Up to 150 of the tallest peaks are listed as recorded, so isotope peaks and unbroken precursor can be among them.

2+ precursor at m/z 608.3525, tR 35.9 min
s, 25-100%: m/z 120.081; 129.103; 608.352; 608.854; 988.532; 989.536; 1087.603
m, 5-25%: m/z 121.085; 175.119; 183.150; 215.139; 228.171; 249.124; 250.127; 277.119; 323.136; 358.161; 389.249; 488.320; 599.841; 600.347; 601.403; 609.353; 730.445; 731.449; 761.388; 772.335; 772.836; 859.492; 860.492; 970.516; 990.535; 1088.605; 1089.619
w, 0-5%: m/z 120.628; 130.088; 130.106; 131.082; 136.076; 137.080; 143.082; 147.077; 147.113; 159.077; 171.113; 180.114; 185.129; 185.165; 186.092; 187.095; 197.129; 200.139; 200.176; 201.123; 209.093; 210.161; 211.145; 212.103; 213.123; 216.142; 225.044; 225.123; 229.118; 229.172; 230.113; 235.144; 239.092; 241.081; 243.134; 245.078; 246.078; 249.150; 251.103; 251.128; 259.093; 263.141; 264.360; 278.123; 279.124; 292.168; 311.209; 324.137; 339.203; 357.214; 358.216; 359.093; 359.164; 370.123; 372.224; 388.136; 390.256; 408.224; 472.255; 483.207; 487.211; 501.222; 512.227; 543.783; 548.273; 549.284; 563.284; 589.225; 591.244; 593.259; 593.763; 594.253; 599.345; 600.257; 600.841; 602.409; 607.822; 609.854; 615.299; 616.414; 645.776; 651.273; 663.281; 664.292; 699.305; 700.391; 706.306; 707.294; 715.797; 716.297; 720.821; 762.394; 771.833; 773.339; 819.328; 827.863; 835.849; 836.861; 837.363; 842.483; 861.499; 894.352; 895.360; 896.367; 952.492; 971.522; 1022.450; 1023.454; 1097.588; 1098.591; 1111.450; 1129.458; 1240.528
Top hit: KVEEEIVTLR (prob. 99%)
Modified residues: none | Protein's organism: Homo sapiens | Residues whose order the peaks leave open: T8-L9
Fragment annotation:
m/z 175.119: y1
m/z 197.129: internal-TL-H2O
m/z 200.176: a2
m/z 201.123: internal-VT
m/z 210.161: b2-H2O
m/z 211.145: b2-NH3
m/z 215.139: internal-TL
m/z 216.142: internal-TL iso1
m/z 225.123: internal-EI-H2O
m/z 228.171: b2
m/z 229.118: internal-VE
m/z 229.172: b2 iso1
m/z 241.081: internal-EE-H2O
m/z 243.134: internal-EI
m/z 259.093: internal-EE
m/z 339.203: b3-H2O
m/z 357.214: b3
m/z 358.161: internal-VEE
m/z 358.216: b3 iso1
m/z 359.164: internal-VEE iso1
m/z 370.123: internal-EEE-H2O
m/z 372.224: y3-NH3
m/z 388.136: internal-EEE
m/z 389.249: y3
m/z 390.256: y3 iso1
m/z 488.320: y4
m/z 501.222: internal-EEEI
m/z 599.345: parent-H2O²⁺
m/z 599.841: parent-NH3²⁺
m/z 600.347: parent-NH3²⁺ iso1
m/z 601.403: y5
m/z 602.409: y5 iso1
m/z 608.352: parent²⁺
m/z 608.854: parent²⁺ iso1
m/z 609.353: parent²⁺ iso2
m/z 609.854: parent²⁺ iso3
m/z 615.299: b5
m/z 730.445: y6
m/z 731.449: y6 iso1
m/z 859.492: y7
m/z 860.492: y7 iso1
m/z 861.499: y7 iso2
m/z 970.516: y8-H2O
m/z 971.522: y8-H2O iso1
m/z 988.532: y8
m/z 989.536: y8 iso1
m/z 990.535: y8 iso2
m/z 1087.603: y9
m/z 1088.605: y9 iso1

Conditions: The sample comes from Homo sapiens. Method used for fragmentation: HCD.